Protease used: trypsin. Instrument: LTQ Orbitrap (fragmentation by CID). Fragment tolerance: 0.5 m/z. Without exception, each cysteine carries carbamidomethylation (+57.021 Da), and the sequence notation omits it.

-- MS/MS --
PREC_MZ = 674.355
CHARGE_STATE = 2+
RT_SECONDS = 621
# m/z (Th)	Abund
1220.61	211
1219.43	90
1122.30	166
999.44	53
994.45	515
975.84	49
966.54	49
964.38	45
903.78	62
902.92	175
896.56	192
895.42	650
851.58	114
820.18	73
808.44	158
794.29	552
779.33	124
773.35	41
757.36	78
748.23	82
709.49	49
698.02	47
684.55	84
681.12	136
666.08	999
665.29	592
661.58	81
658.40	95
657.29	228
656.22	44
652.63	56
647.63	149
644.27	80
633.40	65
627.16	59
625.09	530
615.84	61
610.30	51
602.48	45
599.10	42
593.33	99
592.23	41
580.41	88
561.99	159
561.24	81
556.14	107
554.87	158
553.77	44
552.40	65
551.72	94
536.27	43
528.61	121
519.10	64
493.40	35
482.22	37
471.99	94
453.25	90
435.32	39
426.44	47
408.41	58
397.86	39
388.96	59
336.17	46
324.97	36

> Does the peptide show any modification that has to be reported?
None.

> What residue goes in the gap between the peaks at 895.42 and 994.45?
Subtraction gives 99.03, which matches the residue mass of valine (V) (99.07).

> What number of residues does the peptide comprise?
Residues: 12.

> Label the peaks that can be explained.
336.17: b3-H2O | 397.86: y7++ | 435.32: b4-H2O | 453.25: b4 | 482.22: y4 | 536.27: b5-H2O | 561.99: y10++ | 610.30: y11++ | 633.40: b6-H2O | 665.29: precursor-H2O++ | 666.08: precursor-NH3++ | 779.33: b7 | 794.29: y7 | 895.42: y8 | 896.56: y8 isotope | 994.45: y9 | 1122.30: y10 | 1219.43: y11

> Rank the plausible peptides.
KPQVTPQSGSYR (very high, 99%)